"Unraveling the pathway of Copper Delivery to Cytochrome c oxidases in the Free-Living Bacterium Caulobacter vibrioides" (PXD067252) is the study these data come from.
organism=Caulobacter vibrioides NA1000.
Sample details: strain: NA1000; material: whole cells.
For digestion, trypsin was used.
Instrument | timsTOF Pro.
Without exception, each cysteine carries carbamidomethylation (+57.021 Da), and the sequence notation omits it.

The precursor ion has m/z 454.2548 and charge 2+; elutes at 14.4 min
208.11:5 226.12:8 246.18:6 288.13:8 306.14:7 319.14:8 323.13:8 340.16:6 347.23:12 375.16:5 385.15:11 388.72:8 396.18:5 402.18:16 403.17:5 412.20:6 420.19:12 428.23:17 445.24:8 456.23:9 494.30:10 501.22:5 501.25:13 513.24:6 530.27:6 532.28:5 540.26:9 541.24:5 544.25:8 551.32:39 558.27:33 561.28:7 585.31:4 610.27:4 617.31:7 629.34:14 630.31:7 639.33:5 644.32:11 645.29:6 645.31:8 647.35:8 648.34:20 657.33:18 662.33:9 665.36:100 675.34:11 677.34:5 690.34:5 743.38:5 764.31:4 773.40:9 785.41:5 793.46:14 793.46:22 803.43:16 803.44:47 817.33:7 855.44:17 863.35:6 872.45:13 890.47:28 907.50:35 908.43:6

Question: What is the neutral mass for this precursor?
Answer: 906.495 Da, found by subtracting 1.00728 from the m/z and multiplying the difference by 2.

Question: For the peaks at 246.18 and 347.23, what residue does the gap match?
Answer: Gap: 101.05 | Match: threonine (T) | Residue mass: 101.05

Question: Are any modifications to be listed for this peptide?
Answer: No modification to report.

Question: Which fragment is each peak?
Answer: 246.18 [y2 +VK]; 347.23 [y3 +T]; 494.30 [y4 +F]; 551.32 [y5 +G]; 665.36 [y6 +N]; 793.46 [y7 +K]; 561.28 [b5]; 662.33 [b6 +T]; 647.35 [y6-H2O]; 648.34 [y6-NH3]; 388.72 [y7-NH3(2+)]; 226.12 [b2-NH3]; 340.16 [b3-NH3]; 544.25 [b5-NH3]; 644.32 [b6-H2O]; 743.38 [b7-H2O]; 907.50 [p]; 288.13 [internal GFT-H2O]; 306.14 [internal GFT]; 319.14 [internal NGF]; 420.19 [internal NGFT]

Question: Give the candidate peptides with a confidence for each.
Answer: {"NKNGFTVK": "99%"}

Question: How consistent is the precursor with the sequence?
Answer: Theory gives m/z 454.2534; the error is then +3.0 ppm.

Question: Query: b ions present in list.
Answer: b5 and b6.

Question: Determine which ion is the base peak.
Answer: The ion y6 gives the peak at m/z 665.36; it corresponds to the last 6 residues (NGFTVK), charge 1+.

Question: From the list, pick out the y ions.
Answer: y2, y3, y4, y5, y6 and y7.